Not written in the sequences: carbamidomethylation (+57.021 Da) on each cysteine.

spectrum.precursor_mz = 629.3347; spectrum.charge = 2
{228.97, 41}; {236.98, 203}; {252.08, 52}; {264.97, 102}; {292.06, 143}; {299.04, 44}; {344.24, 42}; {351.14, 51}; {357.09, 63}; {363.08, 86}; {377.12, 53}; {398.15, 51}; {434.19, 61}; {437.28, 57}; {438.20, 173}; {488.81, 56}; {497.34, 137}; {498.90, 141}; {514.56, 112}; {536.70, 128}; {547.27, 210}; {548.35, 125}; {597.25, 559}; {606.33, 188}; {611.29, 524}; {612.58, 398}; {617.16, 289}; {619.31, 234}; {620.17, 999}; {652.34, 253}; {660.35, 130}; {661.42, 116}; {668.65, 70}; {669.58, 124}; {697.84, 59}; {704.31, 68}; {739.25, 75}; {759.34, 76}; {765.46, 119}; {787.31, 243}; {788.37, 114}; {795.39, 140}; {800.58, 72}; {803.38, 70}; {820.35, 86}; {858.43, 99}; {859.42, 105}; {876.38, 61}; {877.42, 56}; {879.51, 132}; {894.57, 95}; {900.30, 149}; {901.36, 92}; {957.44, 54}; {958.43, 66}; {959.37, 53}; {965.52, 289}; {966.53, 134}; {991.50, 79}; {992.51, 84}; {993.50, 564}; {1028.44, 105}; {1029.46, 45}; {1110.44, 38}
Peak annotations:
236.98 a2
252.08 y2
264.97 b2
438.20 y4
497.34 y9^2
606.33 b5
620.17 p-H2O^2
652.34 y6
704.31 b6-NH3
765.46 y7
803.38 b7-NH3
820.35 b7
879.51 y8
993.50 y9
Assignment: TYNNLDVSVTK[+4.0251]
Match confidence: 99%
Modified residues: a SILAC label on K11 | Error: -0.2 ppm | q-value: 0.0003 | Taxon: Homo sapiens | Residues the ladder does not order: T1-Y2, D6-V7, S8-V9, T10-K11

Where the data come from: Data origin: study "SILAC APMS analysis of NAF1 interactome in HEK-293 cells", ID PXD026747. Species: Homo sapiens. Sample conditions: strain: Flp-In T-REx 293; material: cells; time: 3 h induction. The sample was digested using trypsin. Measurements were performed with LTQ Orbitrap Elite as the instrument. Fragment m/z values are accurate only to about 0.5.